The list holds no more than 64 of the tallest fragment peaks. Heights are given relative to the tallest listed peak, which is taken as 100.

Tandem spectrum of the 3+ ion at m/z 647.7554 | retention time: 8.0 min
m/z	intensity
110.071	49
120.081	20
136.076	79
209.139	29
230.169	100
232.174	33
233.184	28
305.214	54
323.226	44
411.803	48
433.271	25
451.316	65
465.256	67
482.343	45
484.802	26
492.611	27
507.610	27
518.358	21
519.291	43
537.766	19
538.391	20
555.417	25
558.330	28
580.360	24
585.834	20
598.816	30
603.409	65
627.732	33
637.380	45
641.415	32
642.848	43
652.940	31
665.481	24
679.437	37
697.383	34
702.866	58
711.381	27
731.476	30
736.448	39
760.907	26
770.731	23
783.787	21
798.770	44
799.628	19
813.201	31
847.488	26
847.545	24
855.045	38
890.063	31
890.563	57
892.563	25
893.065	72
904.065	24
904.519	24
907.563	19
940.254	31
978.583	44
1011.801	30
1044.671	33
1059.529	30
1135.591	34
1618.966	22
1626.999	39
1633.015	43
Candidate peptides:
#1 (+304.21)-K(+304.21)LILEVGEK(+304.21) [very high]
Modifications: a TMTpro tag on the N-terminus, a TMTpro tag on K1 and a TMTpro tag on K9
Chemical formula: C71[13C]21H160N14[15N]6O23
Intensity explained: 19%
Backbone bonds with an ion: 5 of 8
Organism: Homo sapiens
Observed mass: 1940.244 Da
Residues whose order the peaks leave open: K1-I3, L4-E5
Annotated peaks: 305.21 intact tag; 451.32 y1; 482.34 b3 2+; 580.36 y2; 603.41 b5 2+; 637.38 y3; 652.94 b6 2+; 736.45 y4; 847.49 y5-H2O; 978.58 y6

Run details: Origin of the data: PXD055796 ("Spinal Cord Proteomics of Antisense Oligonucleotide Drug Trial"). The sample derives from Homo sapiens. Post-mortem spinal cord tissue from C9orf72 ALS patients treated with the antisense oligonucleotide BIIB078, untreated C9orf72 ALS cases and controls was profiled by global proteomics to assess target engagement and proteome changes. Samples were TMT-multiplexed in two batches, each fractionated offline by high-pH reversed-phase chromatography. Sample details: run type: fraction series; material: spinal cord tissue; extract: high-pH reversed-phase peptide fraction; fraction: 25. Digestion: trypsin. Spectra from Orbitrap Astral, fragmentation method HCD.